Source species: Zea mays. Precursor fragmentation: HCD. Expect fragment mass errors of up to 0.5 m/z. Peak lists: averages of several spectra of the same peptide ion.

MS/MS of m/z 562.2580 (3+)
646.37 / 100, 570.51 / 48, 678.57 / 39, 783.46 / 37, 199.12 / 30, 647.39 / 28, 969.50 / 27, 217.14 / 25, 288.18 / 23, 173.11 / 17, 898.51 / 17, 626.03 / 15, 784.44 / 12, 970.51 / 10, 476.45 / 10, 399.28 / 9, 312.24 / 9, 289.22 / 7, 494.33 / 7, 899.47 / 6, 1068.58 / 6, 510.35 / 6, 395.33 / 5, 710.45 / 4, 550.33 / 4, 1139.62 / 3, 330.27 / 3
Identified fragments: 646.37 y(6), 783.46 y(7) +H, 898.51 y(8) +D, 969.50 y(9) +A, 1068.58 y(10) +V, 1139.62 y(11) +A, 570.51 y(11)++, 678.57 y(13)++ +SE, 217.14 b(2) +ES, 330.27 b(3) +L, 476.45 y(9)-H2O++, 626.03 y(12)-H2O++, 199.12 b(2)-H2O, 312.24 b(3)-H2O, 399.28 b(4)-H2O, 647.39 y(6) isotope, 784.44 y(7) isotope, 899.47 y(8) isotope, 970.51 y(9) isotope
What it could be: {"ESLSEAVADHPEMGGR": 0.99}
Order not shown by the fragments: E1-S2, S4-E5, P11-R16